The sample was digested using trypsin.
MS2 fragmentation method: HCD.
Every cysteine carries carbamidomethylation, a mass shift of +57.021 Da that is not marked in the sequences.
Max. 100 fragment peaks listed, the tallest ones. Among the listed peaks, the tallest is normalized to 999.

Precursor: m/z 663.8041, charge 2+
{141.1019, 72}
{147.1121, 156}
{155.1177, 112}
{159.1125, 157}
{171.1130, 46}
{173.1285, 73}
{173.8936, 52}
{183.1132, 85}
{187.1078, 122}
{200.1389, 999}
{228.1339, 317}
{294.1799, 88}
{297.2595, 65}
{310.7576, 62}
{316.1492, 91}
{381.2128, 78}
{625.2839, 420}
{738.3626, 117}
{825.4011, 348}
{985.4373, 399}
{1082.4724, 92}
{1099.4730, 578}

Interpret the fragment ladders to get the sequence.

The neutral mass is 1325.594 Da for the 2+ precursor at m/z 663.8041.

The y series goes from the C-terminus, and its starting value is water plus a proton (19.018):
y1 147.1121: +128.0943 = K
y2 294.1799: +147.0678 = F
y3 381.2128: +87.0329 = S
y5 625.2839: +244.0711 = tentatively D + E, or M(+15.99) + P, order unknown
y6 738.3626: +113.0787 = L/I
y7 825.4011: +87.0385 = S
y8 985.4373: +160.0362 = C(+57.02)
y9 1099.4730: +114.0357 = N
Delta mass, final y ion to intact peptide (MH+): 227.13 = tentatively A + R, or L/I + N, or Q + V, order unknown

Reading, N- to C-terminus: [227.13 Da]NCSL[244.0711 Da]SFK (unresolved stretches are given as masses). L = Leu or Ile.

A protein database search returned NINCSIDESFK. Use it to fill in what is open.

227.13 = NI (calculated 227.127)
244.0711 = DE (calculated 244.070)
Total: 1325.592 Da calculated, 1325.594 Da from the precursor.

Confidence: 0.99
Fragment ions:
| m/z | ion |
|---|---|
| 147.11 | y1 |
| 200.14 | a2 |
| 228.13 | b2 |
| 294.18 | y2 |
| 316.15 | internal SID |
| 381.21 | y3 |
| 625.28 | y5 |
| 738.36 | y6 |
| 825.40 | y7 |
| 985.44 | y8 |
| 1099.47 | y9 |